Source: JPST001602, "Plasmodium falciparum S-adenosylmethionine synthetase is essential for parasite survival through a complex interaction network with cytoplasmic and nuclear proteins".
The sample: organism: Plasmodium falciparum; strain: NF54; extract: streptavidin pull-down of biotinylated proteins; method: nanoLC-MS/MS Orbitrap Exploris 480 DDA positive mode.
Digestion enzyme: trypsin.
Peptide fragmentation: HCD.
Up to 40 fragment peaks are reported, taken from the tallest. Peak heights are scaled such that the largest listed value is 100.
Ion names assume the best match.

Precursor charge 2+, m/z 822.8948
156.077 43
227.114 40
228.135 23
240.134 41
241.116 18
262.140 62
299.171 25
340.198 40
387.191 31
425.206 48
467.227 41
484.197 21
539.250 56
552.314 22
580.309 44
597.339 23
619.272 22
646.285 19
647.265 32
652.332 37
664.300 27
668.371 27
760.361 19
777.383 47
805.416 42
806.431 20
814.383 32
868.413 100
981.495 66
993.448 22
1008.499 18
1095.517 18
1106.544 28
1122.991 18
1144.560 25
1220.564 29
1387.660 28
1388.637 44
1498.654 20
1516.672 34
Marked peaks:
m/z 262.140: y2
m/z 425.206: y3
m/z 539.250: y4
m/z 652.332: y5
m/z 868.413: y7
m/z 981.495: y8
m/z 1144.560: y9
m/z 1387.660: y11
m/z 1516.672: y12
m/z 387.191: b3
m/z 664.300: b5
m/z 777.383: b6
m/z 993.448: b8
m/z 1106.544: b9
m/z 1498.654: b12
m/z 240.134: b2-H2O
m/z 241.116: b2-NH3
m/z 646.285: b5-H2O
m/z 647.265: b5-NH3
m/z 760.361: b6-NH3
m/z 814.383: prec-NH3^2
m/z 228.135: int(LN)
Peptide candidates:
#1 KEENYISELNYDK | 99%
PTMs: none
Molecular formula: C72H109N17O27
Cleavages seen: 11 of 12
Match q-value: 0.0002
Measured neutral mass: 1643.775 Da
Residues whose order the peaks leave open: S7-E8